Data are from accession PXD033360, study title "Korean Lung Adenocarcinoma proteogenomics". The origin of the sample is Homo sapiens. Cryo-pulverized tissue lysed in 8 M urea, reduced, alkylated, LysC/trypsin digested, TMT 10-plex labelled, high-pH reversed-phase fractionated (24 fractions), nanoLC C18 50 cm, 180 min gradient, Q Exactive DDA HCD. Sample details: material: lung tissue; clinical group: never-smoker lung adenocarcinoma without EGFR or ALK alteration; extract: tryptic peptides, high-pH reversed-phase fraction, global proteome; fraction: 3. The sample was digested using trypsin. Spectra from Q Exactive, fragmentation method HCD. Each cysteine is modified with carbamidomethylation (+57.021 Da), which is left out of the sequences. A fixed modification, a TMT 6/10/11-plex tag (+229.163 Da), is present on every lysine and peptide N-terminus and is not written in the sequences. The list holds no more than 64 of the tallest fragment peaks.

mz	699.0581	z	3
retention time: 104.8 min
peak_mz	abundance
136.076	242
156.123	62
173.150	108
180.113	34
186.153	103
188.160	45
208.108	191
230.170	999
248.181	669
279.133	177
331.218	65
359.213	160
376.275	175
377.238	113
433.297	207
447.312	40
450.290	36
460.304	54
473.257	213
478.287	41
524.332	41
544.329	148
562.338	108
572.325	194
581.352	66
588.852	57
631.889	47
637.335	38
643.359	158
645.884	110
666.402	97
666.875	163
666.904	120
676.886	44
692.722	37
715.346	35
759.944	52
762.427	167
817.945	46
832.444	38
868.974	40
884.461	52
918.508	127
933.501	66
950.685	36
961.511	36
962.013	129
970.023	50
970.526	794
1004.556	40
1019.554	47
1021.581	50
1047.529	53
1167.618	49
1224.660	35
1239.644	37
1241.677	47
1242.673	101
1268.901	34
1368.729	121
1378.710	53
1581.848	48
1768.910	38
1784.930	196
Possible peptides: {"ENVAFEQEKEGK": "99%"}
Chemical formula: C84[13C]12H154N19[15N]3O29 | Intensity explained: 36% | Bonds covered: 10 of 11 | Source protein: Serine beta-lactamase-like protein LACTB, mitochondrial (LACTB, P83111) | Species: Homo sapiens | Neutral mass: 2094.152 Da
Explained peaks: {"y(1)": 376.28, "y(2)": 433.30, "y(3)": 562.34, "y(4)²⁺": 460.30, "y(6)²⁺": 588.85, "y(9)²⁺": 762.43, "y(11)²⁺": 868.97, "b(1)": 359.21, "b(2)": 473.26, "b(3)": 572.33, "b(4)": 643.36, "b(7)": 1047.53, "a(1)": 331.22, "a(3)": 544.33, "intact tag": 230.17}